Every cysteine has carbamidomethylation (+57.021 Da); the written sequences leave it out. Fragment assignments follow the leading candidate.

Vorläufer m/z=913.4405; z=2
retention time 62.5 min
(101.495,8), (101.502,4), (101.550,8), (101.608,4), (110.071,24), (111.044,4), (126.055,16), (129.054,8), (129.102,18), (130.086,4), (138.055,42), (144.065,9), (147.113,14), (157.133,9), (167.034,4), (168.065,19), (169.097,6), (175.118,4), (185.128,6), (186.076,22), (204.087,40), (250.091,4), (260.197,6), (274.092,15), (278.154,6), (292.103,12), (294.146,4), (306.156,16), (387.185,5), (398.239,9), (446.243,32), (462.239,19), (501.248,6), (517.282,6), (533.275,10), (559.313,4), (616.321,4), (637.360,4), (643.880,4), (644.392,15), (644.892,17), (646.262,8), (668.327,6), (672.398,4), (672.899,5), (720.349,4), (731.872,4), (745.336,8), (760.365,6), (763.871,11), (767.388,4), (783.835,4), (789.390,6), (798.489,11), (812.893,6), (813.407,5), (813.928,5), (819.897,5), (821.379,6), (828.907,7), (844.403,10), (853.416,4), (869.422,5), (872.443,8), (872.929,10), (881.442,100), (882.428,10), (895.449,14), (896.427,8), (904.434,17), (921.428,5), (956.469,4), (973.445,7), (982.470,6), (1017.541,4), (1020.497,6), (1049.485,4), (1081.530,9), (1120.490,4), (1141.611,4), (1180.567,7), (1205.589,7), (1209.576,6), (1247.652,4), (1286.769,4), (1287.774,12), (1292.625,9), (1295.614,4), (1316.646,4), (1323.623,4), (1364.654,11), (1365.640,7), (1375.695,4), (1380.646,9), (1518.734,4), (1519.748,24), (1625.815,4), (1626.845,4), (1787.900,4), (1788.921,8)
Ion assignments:
m/z 129.102: y1-H2O+
m/z 130.086: y1-NH3+
m/z 147.113: y1+
m/z 169.097: b2-NH3+
m/z 260.197: y2+
m/z 559.313: y5+
m/z 646.262: b6+
m/z 745.336: b7+
m/z 783.835: b14++
m/z 844.403: b8+
m/z 853.416: y7+
m/z 904.434: precursor-H2O++
m/z 973.445: b9+
m/z 982.470: y8+
m/z 1017.541: y9-CH4SO+
m/z 1081.530: y9+
m/z 1120.490: b10+
m/z 1295.614: y11+
Peptide call: KGESEDVVEM[Oxidation]FGNQLK
Match confidence: good
Monoisotopic mass: 1824.8564 Da | Measured neutral mass: 1824.866 Da | Order taken from the database: K1-E5, G12-Q14

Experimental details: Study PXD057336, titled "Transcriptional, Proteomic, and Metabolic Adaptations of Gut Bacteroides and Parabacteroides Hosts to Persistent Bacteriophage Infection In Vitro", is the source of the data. Enzymatic digestion was performed using trypsin. Data were collected with HCD fragmentation on Orbitrap Exploris 480.